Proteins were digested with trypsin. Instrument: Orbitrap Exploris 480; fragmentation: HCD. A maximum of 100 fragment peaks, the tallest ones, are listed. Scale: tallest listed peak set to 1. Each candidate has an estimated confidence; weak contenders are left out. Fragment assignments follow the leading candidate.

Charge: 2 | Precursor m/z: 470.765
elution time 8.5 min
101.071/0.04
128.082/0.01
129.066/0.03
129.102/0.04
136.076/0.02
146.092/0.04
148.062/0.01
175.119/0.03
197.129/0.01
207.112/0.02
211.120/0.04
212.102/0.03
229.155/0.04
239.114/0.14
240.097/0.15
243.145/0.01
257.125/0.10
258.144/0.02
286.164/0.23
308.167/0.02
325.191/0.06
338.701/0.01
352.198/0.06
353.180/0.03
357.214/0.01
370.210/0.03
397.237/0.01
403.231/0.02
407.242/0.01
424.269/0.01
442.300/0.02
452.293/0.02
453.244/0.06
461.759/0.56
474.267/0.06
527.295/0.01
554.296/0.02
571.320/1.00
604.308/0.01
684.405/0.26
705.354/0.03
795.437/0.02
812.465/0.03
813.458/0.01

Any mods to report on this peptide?
No modifications to list.

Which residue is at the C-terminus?
Residue: glutamate (E).

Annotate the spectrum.
148.062: y1+ +E | 403.231: y3+ +RV | 474.267: y4+ +A | 571.320: y5+ +P | 286.164: y5++ | 684.405: y6+ +I | 812.465: y7+ +Q | 257.125: b2+ +QQ | 370.210: b3+ +I | 397.237: b7++ | 554.296: y5-NH3+ | 795.437: y7-NH3+ | 239.114: b2-H2O+ | 240.097: b2-NH3+ | 352.198: b3-H2O+ | 353.180: b3-NH3+ | 338.701: b6-H2O++ | 101.071: a1+ | 461.759: precursor-H2O++ | 424.269: internal PARV

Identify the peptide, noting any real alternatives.
QQIPARVE
Probability: 99%

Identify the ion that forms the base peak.
The peak at m/z 571.320 is assigned to y5+, which represents the last 5 residues (PARVE), charge 1+.